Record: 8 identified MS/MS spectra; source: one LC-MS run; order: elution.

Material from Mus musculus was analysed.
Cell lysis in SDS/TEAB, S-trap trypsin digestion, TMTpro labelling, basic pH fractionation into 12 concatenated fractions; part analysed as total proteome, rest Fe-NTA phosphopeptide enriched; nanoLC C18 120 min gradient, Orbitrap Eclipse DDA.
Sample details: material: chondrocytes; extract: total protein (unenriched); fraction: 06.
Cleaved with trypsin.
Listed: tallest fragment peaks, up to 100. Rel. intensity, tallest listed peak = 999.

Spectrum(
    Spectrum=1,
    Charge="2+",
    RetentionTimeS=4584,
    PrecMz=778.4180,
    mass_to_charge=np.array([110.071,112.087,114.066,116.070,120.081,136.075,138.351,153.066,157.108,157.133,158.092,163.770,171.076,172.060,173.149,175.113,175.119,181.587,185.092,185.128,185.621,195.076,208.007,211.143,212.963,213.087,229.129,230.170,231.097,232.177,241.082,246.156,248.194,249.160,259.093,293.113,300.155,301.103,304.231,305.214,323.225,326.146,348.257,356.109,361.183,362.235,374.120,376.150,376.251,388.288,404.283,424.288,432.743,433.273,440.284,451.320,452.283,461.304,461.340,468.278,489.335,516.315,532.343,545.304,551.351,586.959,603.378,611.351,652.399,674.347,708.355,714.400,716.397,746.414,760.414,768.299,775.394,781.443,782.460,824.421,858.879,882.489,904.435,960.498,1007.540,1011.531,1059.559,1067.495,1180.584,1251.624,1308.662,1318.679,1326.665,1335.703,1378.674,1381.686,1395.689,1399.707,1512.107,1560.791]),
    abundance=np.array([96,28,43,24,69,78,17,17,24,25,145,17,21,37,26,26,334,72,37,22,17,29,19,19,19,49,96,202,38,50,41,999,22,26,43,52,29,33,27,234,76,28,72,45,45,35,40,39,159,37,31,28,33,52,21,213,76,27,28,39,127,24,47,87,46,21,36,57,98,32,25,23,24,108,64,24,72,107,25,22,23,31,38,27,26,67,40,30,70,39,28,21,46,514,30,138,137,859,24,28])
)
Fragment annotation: imm. R-NH3 (112.087); imm. Y (136.075); y1-H2O (157.108); y1-NH3 (158.092); y1 (175.119); y2-NH3 (229.129); y2 (246.156); internal LAD (300.155); whole tag (305.214); a1 (348.257); y3 (361.183); b1 (376.251); a2 (461.340); b2 (489.335); y5 (545.304); b3 (652.399); y6 (674.347); y7 (775.394); b4 (781.443); b5 (882.489); y8 (904.435); b6 (1011.531); y9 (1067.495); y10 (1180.584)
Proposed sequence: [TMTpro]-ALYETELADAR
Reliability: high, 99%
Next best: none

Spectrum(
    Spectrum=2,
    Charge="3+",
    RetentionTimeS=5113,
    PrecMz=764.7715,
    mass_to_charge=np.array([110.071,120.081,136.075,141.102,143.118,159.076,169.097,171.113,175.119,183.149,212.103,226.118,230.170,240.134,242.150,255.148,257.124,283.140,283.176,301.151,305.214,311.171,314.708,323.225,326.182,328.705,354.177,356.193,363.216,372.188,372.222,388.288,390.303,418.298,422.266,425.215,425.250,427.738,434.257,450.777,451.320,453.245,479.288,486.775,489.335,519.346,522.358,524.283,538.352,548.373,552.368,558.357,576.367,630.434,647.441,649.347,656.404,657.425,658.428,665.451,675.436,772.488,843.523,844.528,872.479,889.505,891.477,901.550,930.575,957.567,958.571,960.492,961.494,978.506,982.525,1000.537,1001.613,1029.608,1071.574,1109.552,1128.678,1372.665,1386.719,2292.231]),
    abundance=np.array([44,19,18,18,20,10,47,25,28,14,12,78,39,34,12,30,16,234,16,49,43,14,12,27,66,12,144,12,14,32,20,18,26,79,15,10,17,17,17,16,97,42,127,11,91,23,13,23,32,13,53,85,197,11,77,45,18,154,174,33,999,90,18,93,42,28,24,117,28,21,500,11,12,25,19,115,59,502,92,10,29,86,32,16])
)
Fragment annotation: imm. H (110.071); whole tag (305.214); b3^2+ (328.705); b4-H2O^2+ (363.216); b4^2+ (372.222); a1 (390.303); b1 (418.298); b5-H2O^2+ (427.738); y1 (451.320); b2 (519.346); y2 (552.368); y3-H2O (647.441); b3 (656.404); y3 (665.451); b5 (872.479); b6-H2O (982.525); b6 (1000.537); b7 (1071.574); b10 (1386.719)
Proposed sequence: [TMTpro]-LTHSEQALSDLQLTK[TMTpro]
Reliability: fairly high, 90%
Next best: none

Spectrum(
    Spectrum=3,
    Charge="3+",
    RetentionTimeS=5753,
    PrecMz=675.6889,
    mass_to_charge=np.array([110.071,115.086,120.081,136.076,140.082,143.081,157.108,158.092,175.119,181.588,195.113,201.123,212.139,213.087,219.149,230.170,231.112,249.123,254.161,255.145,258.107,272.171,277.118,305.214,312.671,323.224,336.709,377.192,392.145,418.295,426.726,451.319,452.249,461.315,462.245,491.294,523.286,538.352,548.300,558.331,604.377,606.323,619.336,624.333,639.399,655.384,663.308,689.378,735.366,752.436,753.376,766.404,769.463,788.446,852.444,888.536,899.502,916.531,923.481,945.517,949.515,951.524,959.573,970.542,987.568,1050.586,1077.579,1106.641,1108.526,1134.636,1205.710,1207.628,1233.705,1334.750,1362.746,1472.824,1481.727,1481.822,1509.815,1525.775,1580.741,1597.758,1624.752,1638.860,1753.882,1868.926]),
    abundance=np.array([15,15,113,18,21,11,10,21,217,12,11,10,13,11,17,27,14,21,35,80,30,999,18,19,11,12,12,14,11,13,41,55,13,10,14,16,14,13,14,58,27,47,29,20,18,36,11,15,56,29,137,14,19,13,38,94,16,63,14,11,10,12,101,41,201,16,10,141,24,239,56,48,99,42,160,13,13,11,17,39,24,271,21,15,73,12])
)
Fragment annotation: imm. F (120.081); y1-H2O (157.108); y1-NH3 (158.092); y1 (175.119); internal PP (195.113); internal DP (213.087); internal EF-CO (249.123); y2-H2O (254.161); y2-NH3 (255.145); y2 (272.171); internal EF (277.118); whole tag (305.214); b4^2+ (336.709); internal FED (392.145); b1 (461.315); b3-NH3 (558.331); b4-NH3 (655.384); y5 (663.308); b5-NH3 (752.436); b5 (769.463); a6 (888.536); b6-NH3 (899.502); b6 (916.531); a7 (959.573); b7-NH3 (970.542); b7 (987.568); a8 (1106.641); b8 (1134.636); a9 (1205.710); b9 (1233.705); a10 (1334.750); b10 (1362.746); a11 (1481.822); b11 (1509.815); b12 (1638.860); b13 (1753.882)
Proposed sequence: [TMTpro]-RGGPPFAFVEFEDPR
Reliability: high, 99%
Next best: none

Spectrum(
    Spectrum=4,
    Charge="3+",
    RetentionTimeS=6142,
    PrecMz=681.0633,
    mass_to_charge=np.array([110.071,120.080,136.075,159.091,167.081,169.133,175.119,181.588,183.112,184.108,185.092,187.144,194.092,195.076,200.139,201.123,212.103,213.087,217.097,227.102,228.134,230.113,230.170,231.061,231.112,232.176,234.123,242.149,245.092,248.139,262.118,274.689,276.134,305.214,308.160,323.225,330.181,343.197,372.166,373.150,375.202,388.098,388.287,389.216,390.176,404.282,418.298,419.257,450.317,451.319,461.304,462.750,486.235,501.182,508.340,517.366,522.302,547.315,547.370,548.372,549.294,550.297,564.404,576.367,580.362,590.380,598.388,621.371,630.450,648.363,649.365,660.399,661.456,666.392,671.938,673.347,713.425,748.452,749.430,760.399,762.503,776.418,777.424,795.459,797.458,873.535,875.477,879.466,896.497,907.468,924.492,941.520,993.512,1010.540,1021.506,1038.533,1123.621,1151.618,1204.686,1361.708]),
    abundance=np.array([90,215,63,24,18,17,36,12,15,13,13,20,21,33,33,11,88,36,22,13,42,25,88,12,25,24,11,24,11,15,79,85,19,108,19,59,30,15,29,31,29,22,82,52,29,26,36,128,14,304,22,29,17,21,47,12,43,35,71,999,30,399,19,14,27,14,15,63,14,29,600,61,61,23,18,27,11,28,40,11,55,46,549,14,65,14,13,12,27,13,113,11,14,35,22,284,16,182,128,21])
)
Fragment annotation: imm. F (120.080); internal VQ-CO (200.139); internal QT-H2O (212.103); internal VQ (228.134); internal QT (230.113); internal FN-CO (234.123); internal LQ (242.149); internal QF-CO (248.139); internal FN (262.118); y2^2+ (274.689); internal QF (276.134); whole tag (305.214); internal LQT (343.197); internal VQF (375.202); internal QFN (390.176); b1 (419.257); y1 (451.319); a2 (522.302); y2 (548.372); b2 (550.297); a3 (621.371); b3 (649.365); y3 (661.456); a4 (749.430); b4-NH3 (760.399); y4 (762.503); b4 (777.424); y5-NH3 (873.535); a5 (896.497); b5-NH3 (907.468); b5 (924.492); a6 (1010.540); b6-NH3 (1021.506); b6 (1038.533); a7 (1123.621); b7 (1151.618)
Proposed sequence: [TMTpro]-NMVQFNLQTLPK[TMTpro]
Reliability: high, 99%
Next best: none

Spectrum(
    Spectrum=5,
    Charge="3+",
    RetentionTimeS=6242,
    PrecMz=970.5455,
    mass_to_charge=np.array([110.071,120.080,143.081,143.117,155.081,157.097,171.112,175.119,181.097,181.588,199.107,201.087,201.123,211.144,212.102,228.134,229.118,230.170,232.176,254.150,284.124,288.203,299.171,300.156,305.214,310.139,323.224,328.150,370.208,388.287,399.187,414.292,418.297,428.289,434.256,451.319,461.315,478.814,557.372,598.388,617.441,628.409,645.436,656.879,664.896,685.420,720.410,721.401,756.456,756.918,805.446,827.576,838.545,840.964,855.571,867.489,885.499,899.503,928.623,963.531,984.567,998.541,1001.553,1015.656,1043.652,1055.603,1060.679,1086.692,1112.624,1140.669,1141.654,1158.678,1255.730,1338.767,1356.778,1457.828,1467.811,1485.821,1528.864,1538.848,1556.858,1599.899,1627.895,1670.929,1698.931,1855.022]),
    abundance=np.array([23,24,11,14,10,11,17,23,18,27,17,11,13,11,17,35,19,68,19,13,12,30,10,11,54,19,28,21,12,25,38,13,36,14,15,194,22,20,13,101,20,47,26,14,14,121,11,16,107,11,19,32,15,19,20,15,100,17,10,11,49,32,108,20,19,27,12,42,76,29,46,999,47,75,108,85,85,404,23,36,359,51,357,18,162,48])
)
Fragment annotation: imm. F (120.080); internal AA (143.081); internal AV-CO (143.117); internal VG (157.097); internal AV (171.112); internal PT-H2O (181.097); internal PT (199.107); internal EA (201.087); internal VE-CO (201.123); internal PI (211.144); internal AVG (228.134); internal VE (229.118); internal AAVG (299.171); internal AVE (300.156); whole tag (305.214); internal PTE-H2O (310.139); b3^2+ (323.224); internal PTE (328.150); internal PTEA (399.187); b5^2+ (428.289); y1 (451.319); b1 (461.315); b6^2+ (478.814); b2-NH3 (557.372); y2 (598.388); a3 (617.441); b3-NH3 (628.409); b3 (645.436); y3 (685.420); y4 (756.456); b13-H2O^2+ (805.446); a5 (827.576); b5-NH3 (838.545); b14-H2O^2+ (840.964); b5 (855.571); y5-H2O (867.489); y5 (885.499); b15^2+ (899.503); b17^2+ (963.531); y6 (984.567); a7 (1015.656); b7 (1043.652); y7 (1055.603); y8 (1112.624); b8-H2O (1140.669); b8-NH3 (1141.654); b8 (1158.678); b9 (1255.730); b10-H2O (1338.767); b10 (1356.778); a11 (1457.828); b11-H2O (1467.811); b11 (1485.821); a12 (1528.864); b12-H2O (1538.848); b12 (1556.858); a13 (1599.899); b13 (1627.895); a14 (1670.929); b14 (1698.931); b16 (1855.022)
Proposed sequence: [TMTpro]-RLAPITSDPTEAAAVGAVEASFK[TMTpro]
Reliability: high, 99%
Next best: none

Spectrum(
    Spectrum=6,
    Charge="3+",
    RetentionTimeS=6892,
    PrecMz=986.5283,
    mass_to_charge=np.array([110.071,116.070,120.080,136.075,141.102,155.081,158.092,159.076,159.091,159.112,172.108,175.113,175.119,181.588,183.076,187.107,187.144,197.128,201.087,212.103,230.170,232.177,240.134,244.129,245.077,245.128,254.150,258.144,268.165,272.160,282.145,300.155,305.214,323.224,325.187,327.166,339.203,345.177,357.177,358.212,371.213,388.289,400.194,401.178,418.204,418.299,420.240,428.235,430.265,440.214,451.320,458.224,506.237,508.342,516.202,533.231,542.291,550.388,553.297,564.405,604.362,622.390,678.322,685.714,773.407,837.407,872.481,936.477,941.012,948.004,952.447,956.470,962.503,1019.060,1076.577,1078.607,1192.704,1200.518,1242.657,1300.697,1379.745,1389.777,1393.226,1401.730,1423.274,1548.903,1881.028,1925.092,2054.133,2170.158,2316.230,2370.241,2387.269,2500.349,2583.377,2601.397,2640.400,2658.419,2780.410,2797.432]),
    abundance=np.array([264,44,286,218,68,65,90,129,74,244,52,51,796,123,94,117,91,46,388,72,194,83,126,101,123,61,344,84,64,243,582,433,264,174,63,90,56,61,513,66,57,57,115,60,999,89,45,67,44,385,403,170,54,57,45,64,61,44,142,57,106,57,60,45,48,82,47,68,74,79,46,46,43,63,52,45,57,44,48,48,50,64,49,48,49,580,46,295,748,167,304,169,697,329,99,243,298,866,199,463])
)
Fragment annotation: imm. F (120.080); imm. Y (136.075); y1-NH3 (158.092); internal GT (159.076); internal SV-CO (159.112); y1 (175.119); b2-H2O (183.076); internal SV (187.107); b2 (201.087); internal VGT-H2O (240.134); internal SVG (244.129); internal DE (245.077); internal PF (245.128); internal VGT (258.144); a3 (272.160); b3-H2O (282.145); b3 (300.155); whole tag (305.214); internal SVGT (345.177); b4 (357.177); internal PFL (358.212); y3-H2O (400.194); y3-NH3 (401.178); y3 (418.204); b5-H2O (440.214); b5 (458.224); internal EYGR (506.237); y4-NH3 (516.202); y4 (533.231); b6-H2O (553.297); y14-NH3^2+ (1019.060); y15-NH3^2+ (1076.577); y6 (1078.607); y10 (1548.903); y13 (1925.092); y14 (2054.133); y16 (2316.230); y17-NH3 (2370.241); y17 (2387.269); y18 (2500.349); y19-H2O (2583.377); y19 (2601.397); y20-H2O (2640.400); y20 (2658.419)
Proposed sequence: [Acetyl]-ASVGTLAFDEYGRPFLIIK[TMTpro]DQDR
Reliability: high, 99%
Next best: none

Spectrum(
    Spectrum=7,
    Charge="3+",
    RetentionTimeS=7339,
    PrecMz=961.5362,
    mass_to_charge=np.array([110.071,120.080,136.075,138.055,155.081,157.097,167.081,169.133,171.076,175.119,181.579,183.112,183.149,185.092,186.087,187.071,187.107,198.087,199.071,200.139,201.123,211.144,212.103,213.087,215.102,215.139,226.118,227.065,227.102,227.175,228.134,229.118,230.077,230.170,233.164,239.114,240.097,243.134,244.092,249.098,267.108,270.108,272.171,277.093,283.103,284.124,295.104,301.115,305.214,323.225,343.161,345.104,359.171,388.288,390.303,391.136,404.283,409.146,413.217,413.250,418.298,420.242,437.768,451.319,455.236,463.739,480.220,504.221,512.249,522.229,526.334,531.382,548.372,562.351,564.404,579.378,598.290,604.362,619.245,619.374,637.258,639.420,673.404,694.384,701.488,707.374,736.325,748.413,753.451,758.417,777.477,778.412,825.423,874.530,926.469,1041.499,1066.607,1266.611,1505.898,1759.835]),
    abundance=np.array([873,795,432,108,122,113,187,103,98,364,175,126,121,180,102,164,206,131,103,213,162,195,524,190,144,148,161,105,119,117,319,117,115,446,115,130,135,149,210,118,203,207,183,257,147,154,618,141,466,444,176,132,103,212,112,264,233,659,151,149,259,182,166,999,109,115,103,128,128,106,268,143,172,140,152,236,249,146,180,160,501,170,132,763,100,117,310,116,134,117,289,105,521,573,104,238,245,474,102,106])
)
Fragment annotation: imm. F (120.080); internal GGA (186.087); whole tag (305.214); y5^2+ (437.768); y1 (451.319); y2-NH3 (562.351); y2 (579.378); b5 (694.384); y4 (777.477); b6 (825.423); y5 (874.530); b7 (926.469); b8 (1041.499); b11-H2O (1266.611)
Proposed sequence: [TMTpro]-GFGGAMTDATALNILALSPPTQK[TMTpro]
Reliability: fairly high, 90%
Next best: none

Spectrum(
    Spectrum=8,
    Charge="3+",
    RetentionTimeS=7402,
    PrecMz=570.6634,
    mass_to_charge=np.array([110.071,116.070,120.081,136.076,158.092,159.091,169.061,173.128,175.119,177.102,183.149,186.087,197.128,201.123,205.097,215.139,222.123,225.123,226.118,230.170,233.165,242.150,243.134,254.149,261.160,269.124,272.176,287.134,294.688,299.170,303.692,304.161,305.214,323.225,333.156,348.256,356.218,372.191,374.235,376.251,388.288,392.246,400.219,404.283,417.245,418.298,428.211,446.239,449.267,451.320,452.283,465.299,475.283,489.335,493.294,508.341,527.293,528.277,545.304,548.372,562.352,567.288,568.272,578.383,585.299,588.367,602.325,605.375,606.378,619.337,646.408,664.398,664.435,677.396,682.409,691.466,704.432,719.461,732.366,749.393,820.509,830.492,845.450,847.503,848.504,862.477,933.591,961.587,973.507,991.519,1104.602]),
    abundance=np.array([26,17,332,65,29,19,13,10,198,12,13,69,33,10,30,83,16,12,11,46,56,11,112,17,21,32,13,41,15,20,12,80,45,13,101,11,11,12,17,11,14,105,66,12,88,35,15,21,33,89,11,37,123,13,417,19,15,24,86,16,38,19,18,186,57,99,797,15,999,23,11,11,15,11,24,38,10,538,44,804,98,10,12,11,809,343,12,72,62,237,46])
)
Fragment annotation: imm. F (120.081); y1-NH3 (158.092); y1 (175.119); internal FG-CO (177.102); internal GQ (186.087); internal TL-H2O (197.128); internal FG (205.097); internal TL (215.139); internal LE-H2O (225.123); internal LF-CO (233.165); internal QI (242.150); internal LE (243.134); internal LF (261.160); y2-NH3 (287.134); internal GQI (299.170); y2 (304.161); whole tag (305.214); internal FGQ (333.156); internal LLE (356.218); b1 (392.246); y3-NH3 (400.219); y3 (417.245); internal GQIE (428.211); internal LFGQ (446.239); a2 (465.299); b2-H2O (475.283); b2 (493.294); y4-H2O (527.293); y4-NH3 (528.277); y4 (545.304); a3 (578.383); y5-NH3 (585.299); b3-H2O (588.367); y5 (602.325); b3 (606.378); a4 (691.466); b4 (719.461); y6-NH3 (732.366); y6 (749.393); a5 (820.509); b5-H2O (830.492); y7-NH3 (845.450); b5 (848.504); y7 (862.477); a6 (933.591); b6 (961.587); y8-H2O (973.507); y8 (991.519); y9 (1104.602)
Proposed sequence: [TMTpro]-STLLELFGQIER
Reliability: high, 99%
Next best: none